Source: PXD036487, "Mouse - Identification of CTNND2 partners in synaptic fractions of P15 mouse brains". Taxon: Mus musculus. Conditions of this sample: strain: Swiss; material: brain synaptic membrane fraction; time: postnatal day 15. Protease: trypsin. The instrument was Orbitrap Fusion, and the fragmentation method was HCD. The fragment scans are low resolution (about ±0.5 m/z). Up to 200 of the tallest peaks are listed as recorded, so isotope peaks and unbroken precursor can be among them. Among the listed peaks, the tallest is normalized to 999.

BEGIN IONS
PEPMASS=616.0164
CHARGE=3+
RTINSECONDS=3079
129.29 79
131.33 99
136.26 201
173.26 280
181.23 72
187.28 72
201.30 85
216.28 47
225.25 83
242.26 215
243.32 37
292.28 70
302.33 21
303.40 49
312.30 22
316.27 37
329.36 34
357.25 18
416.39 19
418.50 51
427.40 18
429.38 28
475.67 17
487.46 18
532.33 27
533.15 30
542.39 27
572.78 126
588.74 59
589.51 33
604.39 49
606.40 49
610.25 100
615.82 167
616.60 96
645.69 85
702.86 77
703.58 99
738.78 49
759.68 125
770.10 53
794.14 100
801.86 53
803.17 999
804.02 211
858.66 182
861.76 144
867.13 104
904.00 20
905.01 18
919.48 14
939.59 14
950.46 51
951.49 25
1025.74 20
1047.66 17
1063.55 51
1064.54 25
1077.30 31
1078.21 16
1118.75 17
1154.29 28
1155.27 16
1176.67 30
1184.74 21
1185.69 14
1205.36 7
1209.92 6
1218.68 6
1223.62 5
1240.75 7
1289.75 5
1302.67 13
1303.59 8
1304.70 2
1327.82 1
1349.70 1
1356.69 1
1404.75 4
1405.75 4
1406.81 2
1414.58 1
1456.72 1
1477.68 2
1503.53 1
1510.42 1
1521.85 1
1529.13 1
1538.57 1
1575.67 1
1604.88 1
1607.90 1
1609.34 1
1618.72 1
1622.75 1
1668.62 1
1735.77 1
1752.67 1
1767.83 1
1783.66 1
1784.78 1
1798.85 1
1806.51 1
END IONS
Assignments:
303.40 y2
606.40 y5
950.46 y8
1063.55 y9
532.33 y9^2
1176.67 y10
588.74 y10^2
645.69 y11^2
702.86 y12^2
759.68 y13^2
803.17 y14^2
867.13 y15^2
242.26 b2
329.36 b3
794.14 y14-H2O^2
225.25 b2-NH3
312.30 b3-NH3
572.78 y15-NH3^3 or y15-H2O^3
610.25 prec-H2O^3
951.49 y8 isotope
1064.54 y9 isotope
Ranked matches:
1) LQSLDLLLDTKSTDRK - confident
PTMs: none | Precursor mass error: +3.6 ppm | Intensity explained: 47% | Cleavages seen: 10 of 15 | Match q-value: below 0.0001 | Precursor neutral mass: 1845.027 Da | Residues the ladder does not order: D9-K11, S12-D14, R15-K16